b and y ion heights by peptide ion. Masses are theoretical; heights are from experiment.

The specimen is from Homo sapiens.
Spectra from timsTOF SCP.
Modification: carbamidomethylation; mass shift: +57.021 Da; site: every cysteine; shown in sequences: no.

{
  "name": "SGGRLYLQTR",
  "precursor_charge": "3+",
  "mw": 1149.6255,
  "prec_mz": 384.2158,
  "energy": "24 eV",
  "mz": [276.1666, 358.1833, 404.2252, 471.2674, 475.2825, 503.7933, 517.3093, 532.3040, 634.3307, 680.3726, 747.4148, 793.4567],
  "intensity": [41, 68, 100, 73, 47, 47, 70, 90, 32, 48, 21, 31],
  "ann": ["y2", "b4", "y3", "b5", "y7^2+", "y8^2+", "y4", "y9^2+", "b6", "y5", "b7", "y6"]
}

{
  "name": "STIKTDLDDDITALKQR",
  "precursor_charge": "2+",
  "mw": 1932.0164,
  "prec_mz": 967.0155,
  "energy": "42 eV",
  "mz": [430.2660, 431.2725, 531.3137, 544.3566, 615.3937, 716.4413, 829.5254, 1104.5055, 1287.6903, 1402.7173],
  "intensity": [70, 83, 70, 89, 97, 100, 17, 56, 14, 83],
  "ann": ["b4", "y3", "b5", "y4", "y5", "y6", "y7", "b10", "y11", "y12"]
}

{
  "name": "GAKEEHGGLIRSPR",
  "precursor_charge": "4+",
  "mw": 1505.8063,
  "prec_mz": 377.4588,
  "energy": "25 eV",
  "mz": [272.1717, 355.1668, 359.2037, 386.2034, 399.7509, 428.2616, 496.7910, 515.2460, 515.3049, 625.8336, 628.3889],
  "intensity": [38, 43, 35, 39, 56, 100, 50, 28, 8, 56, 16],
  "ann": ["y2", "b7^2+", "y3", "b4", "y7^2+", "y8^2+", "y9^2+", "b5", "y4", "y11^2+", "y5"]
}

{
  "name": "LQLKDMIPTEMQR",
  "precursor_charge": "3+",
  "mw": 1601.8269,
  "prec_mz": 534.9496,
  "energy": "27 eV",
  "mz": [303.1775, 332.6578, 355.2340, 381.1842, 434.2180, 483.3289, 563.2606, 585.3154, 598.3559, 624.8074, 664.3083, 729.3964, 761.3610, 842.4804],
  "intensity": [83, 86, 54, 100, 72, 35, 25, 84, 25, 67, 64, 64, 75, 69],
  "ann": ["y2", "y5^2+", "b3", "y6^2+", "y3", "b4", "y4", "b10^2+", "b5", "y10^2+", "y5", "b6", "y6", "b7"]
}